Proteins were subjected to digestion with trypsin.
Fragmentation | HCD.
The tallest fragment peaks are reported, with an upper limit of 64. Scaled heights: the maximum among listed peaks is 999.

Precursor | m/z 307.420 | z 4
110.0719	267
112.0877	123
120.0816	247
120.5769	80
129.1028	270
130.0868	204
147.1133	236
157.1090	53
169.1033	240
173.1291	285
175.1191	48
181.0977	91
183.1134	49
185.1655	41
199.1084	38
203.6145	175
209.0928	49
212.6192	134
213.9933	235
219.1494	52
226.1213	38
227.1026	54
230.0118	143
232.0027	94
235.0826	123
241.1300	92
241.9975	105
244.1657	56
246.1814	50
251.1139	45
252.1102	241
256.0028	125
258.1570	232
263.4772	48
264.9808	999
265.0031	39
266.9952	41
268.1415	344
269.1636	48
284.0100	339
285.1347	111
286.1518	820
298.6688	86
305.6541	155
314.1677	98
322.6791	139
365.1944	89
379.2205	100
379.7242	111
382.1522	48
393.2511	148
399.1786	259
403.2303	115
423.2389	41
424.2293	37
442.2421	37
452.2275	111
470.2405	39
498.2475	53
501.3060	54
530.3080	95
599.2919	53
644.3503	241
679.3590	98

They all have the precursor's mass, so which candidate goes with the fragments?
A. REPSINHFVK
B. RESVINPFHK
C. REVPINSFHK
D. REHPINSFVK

REPSINHFVK, choice A.

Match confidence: 0.90
Annotation:
m/z 286.1518: b2
m/z 268.1415: b2-H2O
m/z 129.1028: y1-H2O
m/z 110.0719: imm H
m/z 399.1786: int. NHF
m/z 120.0816: imm F
m/z 644.3503: y5
m/z 147.1133: y1
m/z 258.1570: a2
m/z 130.0868: y1-NH3
m/z 393.2511: y3
m/z 322.6791: y5^2
m/z 112.0877: imm R-NH3
m/z 452.2275: b4-H2O
m/z 379.2205: y6^2
m/z 679.3590: b6-H2O
m/z 314.1677: y5-NH3^2
m/z 530.3080: y4
m/z 365.1944: b3-H2O
m/z 498.2475: int. NHFV
m/z 246.1814: y2
m/z 470.2405: b4
m/z 442.2421: a4